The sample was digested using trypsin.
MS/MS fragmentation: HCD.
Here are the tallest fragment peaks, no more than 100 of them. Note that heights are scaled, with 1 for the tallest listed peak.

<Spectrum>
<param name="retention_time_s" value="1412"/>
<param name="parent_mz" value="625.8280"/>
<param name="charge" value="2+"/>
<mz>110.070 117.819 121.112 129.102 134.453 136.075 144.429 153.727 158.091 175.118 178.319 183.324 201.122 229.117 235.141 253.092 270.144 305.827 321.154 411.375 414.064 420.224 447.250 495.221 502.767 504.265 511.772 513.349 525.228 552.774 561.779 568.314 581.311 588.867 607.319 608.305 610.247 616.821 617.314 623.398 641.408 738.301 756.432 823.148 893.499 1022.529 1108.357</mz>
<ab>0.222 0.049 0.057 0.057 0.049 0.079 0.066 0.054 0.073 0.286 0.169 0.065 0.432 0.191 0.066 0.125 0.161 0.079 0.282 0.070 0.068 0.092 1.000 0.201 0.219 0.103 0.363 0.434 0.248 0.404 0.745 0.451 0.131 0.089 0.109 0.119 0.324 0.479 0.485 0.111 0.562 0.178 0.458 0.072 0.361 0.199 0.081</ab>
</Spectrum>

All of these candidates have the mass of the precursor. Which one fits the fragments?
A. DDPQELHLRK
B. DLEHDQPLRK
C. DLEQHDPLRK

B
Count the b and y ions that match: 2 for A, 13 for B and 9 for C.

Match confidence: confident
Interpreted peaks: immonium H 110.070 | y_1-H2O 129.102 | a_2 201.122 | b_2 229.117 | int. HD 253.092 | y_7 2+ 447.250 | b_4 495.221 | y_8-H2O 2+ 502.767 | y_8 2+ 511.772 | y_4 513.349 | b_9 2+ 552.774 | y_9 2+ 568.314 | b_5 610.247 | p-H2O 2+ 616.821 | p-NH3 2+ 617.314 | y_5 641.408 | b_6 738.301 | y_6 756.432 | y_7 893.499 | y_8 1022.529